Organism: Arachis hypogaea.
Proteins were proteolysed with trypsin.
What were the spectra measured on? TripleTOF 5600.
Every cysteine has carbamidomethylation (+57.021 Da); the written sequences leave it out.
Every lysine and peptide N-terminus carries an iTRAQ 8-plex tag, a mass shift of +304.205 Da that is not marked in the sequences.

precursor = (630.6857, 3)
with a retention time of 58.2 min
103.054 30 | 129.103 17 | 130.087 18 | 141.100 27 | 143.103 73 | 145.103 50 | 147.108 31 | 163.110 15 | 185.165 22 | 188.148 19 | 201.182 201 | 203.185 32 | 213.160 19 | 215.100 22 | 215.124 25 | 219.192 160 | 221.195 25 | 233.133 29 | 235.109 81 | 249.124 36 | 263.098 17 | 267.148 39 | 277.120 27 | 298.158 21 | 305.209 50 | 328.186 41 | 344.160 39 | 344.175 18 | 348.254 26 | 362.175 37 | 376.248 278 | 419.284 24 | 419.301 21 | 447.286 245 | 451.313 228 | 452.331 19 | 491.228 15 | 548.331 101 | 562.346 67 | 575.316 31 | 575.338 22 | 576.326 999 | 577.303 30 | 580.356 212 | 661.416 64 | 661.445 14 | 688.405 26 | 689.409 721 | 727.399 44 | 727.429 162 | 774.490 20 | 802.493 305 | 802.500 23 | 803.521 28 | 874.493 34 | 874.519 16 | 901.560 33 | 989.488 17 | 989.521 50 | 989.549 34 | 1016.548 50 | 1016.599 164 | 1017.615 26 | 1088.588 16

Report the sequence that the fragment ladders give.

The precursor's neutral mass is 1889.035 Da, given m/z 630.6857 and charge 3+.

y ladder, starting at 19.018 for water plus a proton, read from the C-terminus:
y1 451.313: +432.295 = K(+304.21)
y2 580.356: +129.043 = E
y3 727.429: +147.073 = F
y4 874.493: +147.064 = F
y5 989.521: +115.028 = D
y6 1088.588: +99.067 = V
Subtract the last y ion from the whole peptide (MH+): 801.45 = a gap, not read here

Reading from the N-terminal end, the b series starts at a proton (1.007):
b1 376.248: +375.241 = A with the terminal +304.21
b2 447.286: +71.038 = A
b3 576.326: +129.040 = E
b4 689.409: +113.083 = L/I
b5 802.500: +113.091 = L/I
b6 901.560: +99.060 = V
b7 1016.599: +115.039 = D

Record: peptide AAEILVDFFEK, matched; mass 1889.076 Da, calculated. Telling L from I takes more than these masses.

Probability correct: 99%
Fragment ions: 451.313 [y(1)], 580.356 [y(2)], 727.429 [y(3)], 874.493 [y(4)], 989.521 [y(5)], 1088.588 [y(6)], 376.248 [b(1)], 447.286 [b(2)], 576.326 [b(3)], 689.409 [b(4)], 802.500 [b(5)], 901.560 [b(6)], 1016.599 [b(7)], 562.346 [y(2)-H2O], 348.254 [a(1)], 548.331 [a(3)], 661.416 [a(4)], 185.165 [internal-LV-CO], 213.160 [internal-LV], 215.100 [internal-VD], 328.186 [internal-LVD], 305.209 [whole tag]